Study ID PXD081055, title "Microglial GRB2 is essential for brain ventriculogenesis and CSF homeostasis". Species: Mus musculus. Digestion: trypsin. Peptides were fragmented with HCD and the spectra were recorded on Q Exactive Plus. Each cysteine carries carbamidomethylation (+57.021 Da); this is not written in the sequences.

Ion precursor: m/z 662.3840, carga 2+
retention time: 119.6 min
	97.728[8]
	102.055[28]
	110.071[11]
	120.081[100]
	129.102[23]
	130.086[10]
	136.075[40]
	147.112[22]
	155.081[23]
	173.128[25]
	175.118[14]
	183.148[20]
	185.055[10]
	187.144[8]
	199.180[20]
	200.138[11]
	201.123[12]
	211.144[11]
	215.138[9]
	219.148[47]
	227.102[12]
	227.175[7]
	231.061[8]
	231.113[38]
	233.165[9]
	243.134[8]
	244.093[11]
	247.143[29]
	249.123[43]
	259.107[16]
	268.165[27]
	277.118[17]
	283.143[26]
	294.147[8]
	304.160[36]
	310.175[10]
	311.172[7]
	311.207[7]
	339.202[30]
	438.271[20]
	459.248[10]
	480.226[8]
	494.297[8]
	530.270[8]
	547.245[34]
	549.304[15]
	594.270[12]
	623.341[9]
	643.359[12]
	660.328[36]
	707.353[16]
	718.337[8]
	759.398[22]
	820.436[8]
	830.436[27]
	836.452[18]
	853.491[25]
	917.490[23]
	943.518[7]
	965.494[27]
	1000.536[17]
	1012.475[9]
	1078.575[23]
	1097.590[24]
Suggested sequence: ILPGLAVLGADER, almost certain
Mods: none; Chemical formula: C59H102N16O18; Intensity explained: 31%; Bond coverage: 9 of 12; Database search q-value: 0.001; Source protein: Hydroxyacylglutathione hydrolase-like protein (Haghl, Q9DB32); Location: 69-81; Specificity: one end was not made by the enzyme; Residues whose order the peaks leave open: G9-D11
Fragment assignments: immonium E = 102.055, y1 = 175.118, a2 = 199.180, b2 = 227.175, int. GAD = 244.093, int. LPG = 268.165, y2 = 304.160, int. PGLA = 339.202, int. PGLAV = 438.271, y5 = 547.245, y11++ = 549.304, y6 = 660.328, y7 = 759.398, y8 = 830.436, y9 = 943.518, y10 = 1000.536, y11 = 1097.590